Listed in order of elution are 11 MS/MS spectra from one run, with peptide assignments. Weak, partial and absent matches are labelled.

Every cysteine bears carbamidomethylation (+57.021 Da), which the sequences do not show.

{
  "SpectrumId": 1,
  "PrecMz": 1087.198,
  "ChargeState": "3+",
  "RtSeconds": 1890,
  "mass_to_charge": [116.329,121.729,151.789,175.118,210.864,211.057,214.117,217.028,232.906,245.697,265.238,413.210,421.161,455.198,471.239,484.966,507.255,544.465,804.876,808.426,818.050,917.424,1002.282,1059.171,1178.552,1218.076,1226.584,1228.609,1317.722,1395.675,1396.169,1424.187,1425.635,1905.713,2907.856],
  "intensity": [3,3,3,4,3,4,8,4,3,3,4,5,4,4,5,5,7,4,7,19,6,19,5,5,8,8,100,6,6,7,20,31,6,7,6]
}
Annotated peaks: 1226.58 [y24^2]; 1424.19 [y28^2]; 1396.17 [y27^2 isotope]; 917.42 [y18^2]; 808.43 [b9]; 1218.08 [y24-NH3^2]; 214.12 [b3]; 1395.68 [y27^2]; 804.88 [y16^2]; 413.21 [b5]; 175.12 [y1]
First choice: AAAAQGPQLPPPQAQPQPSGTGGGVSGQDRYDR
P(correct): 60%

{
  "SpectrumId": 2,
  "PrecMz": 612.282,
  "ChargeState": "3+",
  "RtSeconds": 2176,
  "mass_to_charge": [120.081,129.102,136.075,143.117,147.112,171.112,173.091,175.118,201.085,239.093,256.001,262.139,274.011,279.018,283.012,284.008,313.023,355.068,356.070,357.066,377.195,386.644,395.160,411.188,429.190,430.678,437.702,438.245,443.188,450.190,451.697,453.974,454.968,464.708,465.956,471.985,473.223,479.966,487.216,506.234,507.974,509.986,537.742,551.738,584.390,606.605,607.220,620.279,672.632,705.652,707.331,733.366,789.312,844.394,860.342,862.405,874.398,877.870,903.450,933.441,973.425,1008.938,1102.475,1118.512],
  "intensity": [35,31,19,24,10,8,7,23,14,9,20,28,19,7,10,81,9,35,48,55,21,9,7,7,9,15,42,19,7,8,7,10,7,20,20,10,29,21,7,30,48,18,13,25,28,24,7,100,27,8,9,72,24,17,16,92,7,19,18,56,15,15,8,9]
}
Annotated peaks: 620.28 [y5]; 862.41 [y7]; 733.37 [y6]; 933.44 [y8]; 506.23 [y4]; 175.12 [y1]; 377.20 [y3]; 844.39 [y7-H2O]
First choice: (carb)-QRNADCLAELNEAMR at M+1
P(correct): 80%
Runners-up: (carb)-QRN(deam)ADCLAELNEAMR - 10%
Protein: Interferon regulatory factor 2-binding protein 1 (IRF2BP1, Q8IU81)
Location: 202-216

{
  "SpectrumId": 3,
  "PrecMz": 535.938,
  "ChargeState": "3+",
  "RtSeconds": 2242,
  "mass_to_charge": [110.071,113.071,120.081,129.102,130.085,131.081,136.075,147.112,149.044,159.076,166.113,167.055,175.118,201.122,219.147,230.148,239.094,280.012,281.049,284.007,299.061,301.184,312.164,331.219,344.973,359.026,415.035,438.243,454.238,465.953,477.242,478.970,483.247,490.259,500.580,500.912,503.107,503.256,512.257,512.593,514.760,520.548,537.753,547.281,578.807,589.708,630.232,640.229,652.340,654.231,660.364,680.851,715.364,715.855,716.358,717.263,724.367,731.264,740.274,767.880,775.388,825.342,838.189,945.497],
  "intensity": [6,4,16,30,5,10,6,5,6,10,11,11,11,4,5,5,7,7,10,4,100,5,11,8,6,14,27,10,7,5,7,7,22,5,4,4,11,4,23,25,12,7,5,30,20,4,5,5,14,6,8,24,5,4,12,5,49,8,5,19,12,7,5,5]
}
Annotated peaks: 724.37 [y11^2]; 512.59 [y12^3 isotope]; 680.85 [y10^2]; 512.26 [y12^3]; 483.25 [y11^3]; 578.81 [y8^2]; 767.88 [y12^2]; 120.08 [Imm-F]; 652.34 [y9^2]; 514.76 [y7^2]; 166.11 [y2^2]; 312.16 [y4^2]; 175.12 [y1]; 131.08 [a2]; 159.08 [b2]; 331.22 [y2]; 454.24 [y10^3]; 136.08 [Imm-Y]; 715.36 [y11-H2O^2]; 715.86 [y11-NH3^2]
First choice: ASSGFKYLEYERR
P(correct): 99%
Theoretical neutral mass: 1604.7947 Da
Protein: Interferon regulatory factor 2-binding protein 1 (IRF2BP1, Q8IU81)
Location: 309-321

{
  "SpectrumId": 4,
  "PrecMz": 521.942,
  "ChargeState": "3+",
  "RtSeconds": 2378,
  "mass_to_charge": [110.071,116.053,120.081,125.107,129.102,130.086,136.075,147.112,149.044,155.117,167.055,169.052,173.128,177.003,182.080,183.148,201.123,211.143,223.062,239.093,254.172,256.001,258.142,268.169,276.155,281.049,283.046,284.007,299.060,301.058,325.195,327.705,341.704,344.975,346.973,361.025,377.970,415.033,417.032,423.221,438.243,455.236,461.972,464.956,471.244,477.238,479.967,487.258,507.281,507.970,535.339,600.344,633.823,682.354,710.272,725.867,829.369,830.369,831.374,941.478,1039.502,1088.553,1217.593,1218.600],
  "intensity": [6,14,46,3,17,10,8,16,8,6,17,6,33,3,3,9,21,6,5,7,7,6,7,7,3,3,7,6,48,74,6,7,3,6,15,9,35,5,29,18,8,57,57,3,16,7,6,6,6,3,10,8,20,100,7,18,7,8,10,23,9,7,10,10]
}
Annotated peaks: 682.35 [y12^2]; 455.24 [y12^3]; 120.08 [Imm-F]; 173.13 [a2]; 201.12 [b2]; 633.82 [y11^2]; 725.87 [y13^2]; 423.22 [y3]; 129.10 [y1-H2O]; 147.11 [y1]; 130.09 [y1-NH3]; 1039.50 [y9]; 258.14 [y2-H2O]; 829.37 [y7]; 325.20 [PAR internal]; 276.16 [y2]
First choice: LSPARPLFGSDFEK
P(correct): 99%
Theoretical neutral mass: 1562.8093 Da
Protein: Interferon regulatory factor 2-binding protein 1 (IRF2BP1, Q8IU81)
Location: 185-198

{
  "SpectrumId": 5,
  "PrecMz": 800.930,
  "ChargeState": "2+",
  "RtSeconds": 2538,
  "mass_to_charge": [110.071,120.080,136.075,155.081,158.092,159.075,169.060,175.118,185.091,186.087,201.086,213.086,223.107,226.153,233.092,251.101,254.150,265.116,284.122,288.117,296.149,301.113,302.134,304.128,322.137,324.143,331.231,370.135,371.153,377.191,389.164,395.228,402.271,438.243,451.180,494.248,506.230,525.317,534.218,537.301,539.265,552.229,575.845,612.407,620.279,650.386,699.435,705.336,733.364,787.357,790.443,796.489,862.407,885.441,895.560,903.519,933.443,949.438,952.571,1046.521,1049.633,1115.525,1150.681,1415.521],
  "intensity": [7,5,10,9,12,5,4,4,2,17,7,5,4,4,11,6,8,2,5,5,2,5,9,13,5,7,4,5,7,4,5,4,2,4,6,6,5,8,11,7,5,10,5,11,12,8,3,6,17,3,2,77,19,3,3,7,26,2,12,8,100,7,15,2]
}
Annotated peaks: 1049.63 [y11]; 796.49 [y8]; 1150.68 [y12]; 304.13 [b3-H2O]; 952.57 [y10]; 534.22 [b5-H2O]; 233.09 [b2-H2O]; 612.41 [y6]; 136.08 [Imm-Y]; 552.23 [b5]; 302.13 [AET internal]; 155.08 [PG internal]; 525.32 [y11^2]; 254.15 [PGV internal]; 537.30 [PSPIAA internal]; 201.09 [AE internal]; 451.18 [b4]; 251.10 [b2]; 288.12 [SAE internal]; 284.12 [AET-H2O internal]; 322.14 [b3]; 159.08 [SA internal]; 389.16 [SAET internal]; 575.85 [y12^2]; 223.11 [a2]; 395.23 [PSPI internal]; 331.23 [y3]; 895.56 [y9]; 787.36 [b8-H2O]; 699.44 [y7]; 402.27 [y4]; 185.09 [PS internal]
First choice: YSAETPGVPSPIAALK
P(correct): 99%
Theoretical neutral mass: 1599.8508 Da
Protein: Interferon regulatory factor 2-binding protein 1 (IRF2BP1, Q8IU81)
Location: 412-427

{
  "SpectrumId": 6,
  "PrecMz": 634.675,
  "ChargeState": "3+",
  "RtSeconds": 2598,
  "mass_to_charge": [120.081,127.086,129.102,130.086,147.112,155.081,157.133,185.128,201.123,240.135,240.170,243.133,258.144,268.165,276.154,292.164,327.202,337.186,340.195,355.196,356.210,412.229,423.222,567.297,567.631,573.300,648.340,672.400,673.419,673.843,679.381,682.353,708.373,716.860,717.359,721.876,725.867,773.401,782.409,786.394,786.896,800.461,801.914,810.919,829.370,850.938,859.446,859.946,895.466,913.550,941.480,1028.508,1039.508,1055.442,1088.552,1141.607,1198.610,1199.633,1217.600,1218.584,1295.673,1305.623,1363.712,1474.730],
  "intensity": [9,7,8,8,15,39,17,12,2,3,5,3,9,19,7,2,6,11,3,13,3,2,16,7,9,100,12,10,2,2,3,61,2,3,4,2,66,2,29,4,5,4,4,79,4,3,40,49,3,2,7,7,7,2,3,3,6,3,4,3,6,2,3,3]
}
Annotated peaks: 573.30 [y16^3]; 810.92 [y15^2]; 725.87 [y13^2]; 682.35 [y12^2]; 859.95 [y16^2 isotope]; 859.45 [y16^2]; 155.08 [PG internal]; 782.41 [y14^2]; 268.17 [PGL internal]; 157.13 [a2]; 423.22 [y3]; 147.11 [y1]; 355.20 [PGLS internal]; 185.13 [b2]; 120.08 [Imm-F]; 258.14 [y2-H2O]; 129.10 [y1-H2O]; 130.09 [y1-NH3]; 1039.51 [y9]; 127.09 [PG-CO internal]; 276.15 [y2]; 801.91 [y15-H2O^2]; 717.36 [y13-NH3^2]; 829.37 [y7]; 850.94 [y16-NH3^2]; 716.86 [y13-H2O^2]; 673.84 [y12-NH3^2]; 773.40 [y14-H2O^2]; 412.23 [SPAR internal]; 201.12 [LS internal]
First choice: LAPGLSPARPLFGSDFEK
P(correct): 99%
Theoretical neutral mass: 1901.0047 Da
Protein: Interferon regulatory factor 2-binding protein 1 (IRF2BP1, Q8IU81)
Location: 181-198

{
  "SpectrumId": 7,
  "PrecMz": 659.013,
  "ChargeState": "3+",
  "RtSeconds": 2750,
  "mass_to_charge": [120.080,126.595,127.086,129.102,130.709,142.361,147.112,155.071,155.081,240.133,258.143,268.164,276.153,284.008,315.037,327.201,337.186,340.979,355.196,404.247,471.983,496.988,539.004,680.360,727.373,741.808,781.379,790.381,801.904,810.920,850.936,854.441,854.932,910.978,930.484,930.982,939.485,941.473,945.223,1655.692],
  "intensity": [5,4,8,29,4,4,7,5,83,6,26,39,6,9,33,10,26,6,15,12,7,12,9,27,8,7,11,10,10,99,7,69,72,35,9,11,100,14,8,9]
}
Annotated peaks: 939.49 [y17^2]; 810.92 [y14^2]; 155.08 [b2]; 854.44 [y15^2]; 268.16 [b3]; 910.98 [y16^2]; 129.10 [y1-H2O]; 680.36 [y5]; 258.14 [y2-H2O]; 337.19 [b4-H2O]; 355.20 [b4]; 404.25 [y3]; 930.98 [y17-NH3^2]; 327.20 [a4]; 930.48 [y17-H2O^2]; 127.09 [a2]; 147.11 [y1]; 276.15 [y2]; 120.08 [Imm-F]
First choice: PGLSPARPLFGSDFEKEK
P(correct): 90%
Theoretical neutral mass: 1974.0211 Da
Protein: Interferon regulatory factor 2-binding protein 1 (IRF2BP1, Q8IU81)
Location: 183-200

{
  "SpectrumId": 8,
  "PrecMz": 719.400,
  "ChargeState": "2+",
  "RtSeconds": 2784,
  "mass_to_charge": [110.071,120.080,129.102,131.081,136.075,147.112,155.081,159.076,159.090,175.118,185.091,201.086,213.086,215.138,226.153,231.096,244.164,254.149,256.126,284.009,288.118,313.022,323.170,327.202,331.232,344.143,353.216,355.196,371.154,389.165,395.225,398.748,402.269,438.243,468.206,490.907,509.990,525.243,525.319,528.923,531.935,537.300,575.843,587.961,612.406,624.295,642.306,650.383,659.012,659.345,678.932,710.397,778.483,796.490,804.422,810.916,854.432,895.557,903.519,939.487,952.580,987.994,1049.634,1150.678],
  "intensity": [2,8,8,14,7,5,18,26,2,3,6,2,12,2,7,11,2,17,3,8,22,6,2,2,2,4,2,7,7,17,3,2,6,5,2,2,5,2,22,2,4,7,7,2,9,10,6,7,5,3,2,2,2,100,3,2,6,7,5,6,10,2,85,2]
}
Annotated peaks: 796.49 [y8]; 1049.63 [y11]; 159.08 [b2]; 525.32 [y11^2]; 288.12 [b3]; 155.08 [PG internal]; 389.17 [b4]; 254.15 [PGV internal]; 131.08 [a2]; 213.09 [ET-H2O internal]; 231.10 [ET internal]; 952.58 [y10]; 624.30 [b7-H2O]; 612.41 [y6]; 129.10 [y1-H2O]; 537.30 [PSPIAA internal]; 895.56 [y9]; 355.20 [TPGV internal]; 371.15 [b4-H2O]; 575.84 [y12^2]; 185.09 [PS internal]; 402.27 [y4]; 642.31 [b7]; 147.11 [y1]; 395.23 [PSPI internal]; 256.13 [TPG internal]; 468.21 [b5-H2O]; 353.22 [PIAA internal]; 1150.68 [y12]; 710.40 [prec-H2O^2]; 331.23 [y3]; 398.75 [y8^2]; 778.48 [y8-H2O]; 201.09 [AE internal]
First choice: SAETPGVPSPIAALK
P(correct): 99%
Theoretical neutral mass: 1436.7875 Da
Protein: Interferon regulatory factor 2-binding protein 1 (IRF2BP1, Q8IU81)
Location: 413-427

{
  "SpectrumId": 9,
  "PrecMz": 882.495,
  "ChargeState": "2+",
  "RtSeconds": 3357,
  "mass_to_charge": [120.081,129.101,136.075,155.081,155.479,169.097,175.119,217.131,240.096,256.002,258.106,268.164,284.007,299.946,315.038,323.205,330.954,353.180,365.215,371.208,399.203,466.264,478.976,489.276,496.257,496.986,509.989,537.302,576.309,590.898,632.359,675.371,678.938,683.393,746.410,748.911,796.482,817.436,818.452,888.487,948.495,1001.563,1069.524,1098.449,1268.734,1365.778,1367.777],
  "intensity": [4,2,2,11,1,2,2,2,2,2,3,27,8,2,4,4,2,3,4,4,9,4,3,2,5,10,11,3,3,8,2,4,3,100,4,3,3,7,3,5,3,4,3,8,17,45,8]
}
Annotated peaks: 683.39 [y15^2]; 1365.78 [y15]; 268.16 [b3]; 1268.73 [y14]; 155.08 [b2]; 399.20 [b4]; 817.44 [y9]; 888.49 [y10]; 496.26 [b5]; 1001.56 [y11]; 746.41 [y8]; 365.22 [PPGL internal]; 675.37 [y7]; 371.21 [a4]; 748.91 [y16^2]; 576.31 [y6]; 175.12 [y1]; 489.28 [y5]
First choice: PGLMPPGLLAAAVSGLGSR
P(correct): 99%
Theoretical neutral mass: 1762.9764 Da
Protein: Interferon regulatory factor 2-binding protein 1 (IRF2BP1, Q8IU81)
Location: 159-177

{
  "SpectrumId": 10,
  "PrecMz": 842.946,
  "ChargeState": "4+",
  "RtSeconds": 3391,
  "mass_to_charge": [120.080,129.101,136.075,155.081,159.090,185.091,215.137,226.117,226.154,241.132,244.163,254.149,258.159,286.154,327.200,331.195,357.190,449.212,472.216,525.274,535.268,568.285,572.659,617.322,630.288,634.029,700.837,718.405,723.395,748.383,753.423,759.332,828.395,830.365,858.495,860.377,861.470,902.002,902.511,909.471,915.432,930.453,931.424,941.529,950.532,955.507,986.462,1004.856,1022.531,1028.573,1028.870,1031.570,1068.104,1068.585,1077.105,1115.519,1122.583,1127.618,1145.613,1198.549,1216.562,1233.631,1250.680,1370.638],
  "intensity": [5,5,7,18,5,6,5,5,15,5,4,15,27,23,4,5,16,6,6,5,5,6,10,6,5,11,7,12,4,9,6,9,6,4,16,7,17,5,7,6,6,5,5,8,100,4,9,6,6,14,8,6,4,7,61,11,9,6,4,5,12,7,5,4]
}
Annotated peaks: 950.53 [y19^2]; 1077.11 [y22^2]; 258.16 [a2]; 286.15 [b2]; 155.08 [PG internal]; 357.19 [b3]; 858.50 [y17^2]; 254.15 [PGV internal]; 226.15 [y2-H2O]; 1028.57 [y21^2]; 1216.56 [b12]; 718.41 [y22^3]; 1115.52 [b11]; 634.03 [y19^3]; 572.66 [y17^3]; 1122.58 [y11]; 986.46 [b10]; 941.53 [y19-H2O^2]; 902.51 [y18^2 isotope]; 136.08 [Imm-Y]; 1233.63 [y12-NH3]; 1068.59 [y22-NH3^2]; 185.09 [PS internal]; 472.22 [PGGPY internal]; 915.43 [b9]; 1127.62 [y23^2]; 753.42 [y15^2]; 1004.86 [y31^3]; 568.29 [b6]; 909.47 [y9]; 828.40 [b8]; 617.32 [y12-NH3^2]; 226.12 [y4-NH3^2]; 902.00 [y18^2]; 159.09 [Imm-W]; 1198.55 [b12-H2O]; 129.10 [y1-H2O]; 1250.68 [y12]; 525.27 [y5]; 331.20 [y3]; 1370.64 [b14]; 244.16 [y2]; 1068.10 [y22-H2O^2]
First choice: WVAPGGPYSAETPGVPSPIAALKNVAEALGHSPK
P(correct): 99%
Theoretical neutral mass: 3367.7565 Da
Protein: Interferon regulatory factor 2-binding protein 1 (IRF2BP1, Q8IU81)
Location: 405-438

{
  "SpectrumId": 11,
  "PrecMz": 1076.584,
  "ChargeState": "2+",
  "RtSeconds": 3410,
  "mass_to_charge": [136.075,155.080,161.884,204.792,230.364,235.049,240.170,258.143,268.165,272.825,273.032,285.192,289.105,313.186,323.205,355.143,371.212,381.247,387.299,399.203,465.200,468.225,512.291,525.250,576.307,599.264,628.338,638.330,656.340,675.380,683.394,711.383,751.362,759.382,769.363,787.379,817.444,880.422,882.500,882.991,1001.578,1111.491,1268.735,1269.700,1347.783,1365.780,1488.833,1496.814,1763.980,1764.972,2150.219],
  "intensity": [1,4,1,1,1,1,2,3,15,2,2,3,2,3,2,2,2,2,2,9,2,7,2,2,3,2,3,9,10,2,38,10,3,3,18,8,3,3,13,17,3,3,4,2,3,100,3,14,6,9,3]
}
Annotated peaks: 1365.78 [y15]; 683.39 [y15^2]; 769.36 [b8-H2O]; 268.17 [PGL internal]; 1496.81 [y16]; 882.50 [y19^2]; 656.34 [b7]; 399.20 [MPGL internal]; 1764.97 [y19 isotope]; 638.33 [b7-H2O]; 787.38 [b8]; 468.23 [b5-H2O]; 1763.98 [y19]; 1268.74 [y14]; 155.08 [PG internal]; 1001.58 [y11]; 576.31 [y6]; 258.14 [b3]; 1347.78 [y15-H2O]; 313.19 [AAAV internal]; 817.44 [y9]; 759.38 [a8]; 525.25 [b6-H2O]; 675.38 [y7]; 381.25 [PGLL internal]
First choice: LGSMPGLMPPGLLAAAVSGLGSR
P(correct): 90%
Theoretical neutral mass: 2151.1544 Da
Protein: Interferon regulatory factor 2-binding protein 1 (IRF2BP1, Q8IU81)
Location: 155-177

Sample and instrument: The sample under study is from Homo sapiens. Ions fragmented via HCD.